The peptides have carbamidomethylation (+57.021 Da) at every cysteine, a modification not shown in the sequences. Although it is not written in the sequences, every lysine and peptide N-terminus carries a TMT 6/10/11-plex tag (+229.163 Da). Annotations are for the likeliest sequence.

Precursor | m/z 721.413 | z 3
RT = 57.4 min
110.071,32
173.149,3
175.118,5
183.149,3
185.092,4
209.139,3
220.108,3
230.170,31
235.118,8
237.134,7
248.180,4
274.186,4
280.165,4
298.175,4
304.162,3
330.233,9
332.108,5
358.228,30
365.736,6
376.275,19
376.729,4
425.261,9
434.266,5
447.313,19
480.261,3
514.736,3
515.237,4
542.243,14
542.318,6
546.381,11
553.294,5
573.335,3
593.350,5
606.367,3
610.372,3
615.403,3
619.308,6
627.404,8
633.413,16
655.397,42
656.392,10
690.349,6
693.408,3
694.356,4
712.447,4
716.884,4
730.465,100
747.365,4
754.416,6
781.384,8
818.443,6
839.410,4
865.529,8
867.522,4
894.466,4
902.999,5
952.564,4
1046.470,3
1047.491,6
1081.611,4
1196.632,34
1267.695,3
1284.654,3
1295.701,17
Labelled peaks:
376.28  y1
447.31  y2
546.38  y3
633.41  y4
730.47  y5
365.74  y5++
867.52  y6
434.27  y6++
754.42  y12++
903.00  y15++
358.23  b1
542.32  b3
655.40  b4
865.53  b6
952.56  b7
1081.61  b8
1196.63  b9
1295.70  b10
716.88  b11++
615.40  y4-H2O
425.26  y6-H2O++
330.23  a1
627.40  a4
185.09  PS internal
209.14  VH-CO internal
235.12  HP internal
237.13  VH internal
280.17  PSL-H2O internal
298.18  PSL internal
332.11  SED internal
542.24  PLSED internal
110.07  immonium H
230.17  tag ion
Top candidate: QPSLPLSEDVHPSVAK - 99%
Bonds covered: 13 of 15
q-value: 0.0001
Order not shown by the fragments: P2-S3, P5-L6

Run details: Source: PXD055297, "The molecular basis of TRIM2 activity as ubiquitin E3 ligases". The study's record names Homo sapiens and Mus musculus. The sample was digested using trypsin. Ion dissociation was performed by HCD.